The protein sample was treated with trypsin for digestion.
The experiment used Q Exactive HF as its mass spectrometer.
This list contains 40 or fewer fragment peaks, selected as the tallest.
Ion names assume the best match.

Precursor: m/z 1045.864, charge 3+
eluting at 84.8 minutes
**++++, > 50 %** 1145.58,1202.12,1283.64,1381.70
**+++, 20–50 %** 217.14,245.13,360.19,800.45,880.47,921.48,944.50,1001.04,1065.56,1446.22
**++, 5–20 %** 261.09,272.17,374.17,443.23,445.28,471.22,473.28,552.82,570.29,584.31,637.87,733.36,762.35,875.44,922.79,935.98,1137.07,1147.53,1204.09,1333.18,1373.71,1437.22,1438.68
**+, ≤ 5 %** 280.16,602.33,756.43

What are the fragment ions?
552.82 y10 2+; 637.87 y12 2+; 800.45 y15 2+; 880.47 y16 2+; 944.50 y17 2+; 1001.04 y18 2+; 1065.56 y19 2+; 1145.58 y20 2+; 1202.12 y21 2+; 1283.64 y22 2+; 1333.18 y23 2+; 1381.70 y24 2+; 921.48 y24 3+; 1446.22 y25 2+; 245.13 b2; 374.17 b3; 471.22 b4; 570.29 b5; 733.36 b6; 935.98 y17-NH3 2+; 1137.07 y20-NH3 2+; 1437.22 y25-H2O 2+; 217.14 a2; 443.23 a4; 261.09 int. ME; 360.19 int. PVY; 473.28 int. PVYL; 762.35 int. PVYLC(cam)E

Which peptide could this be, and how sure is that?
LMEPVYLC(cam)EIQC(cam)PEVAVGGIYGVLNRR - firm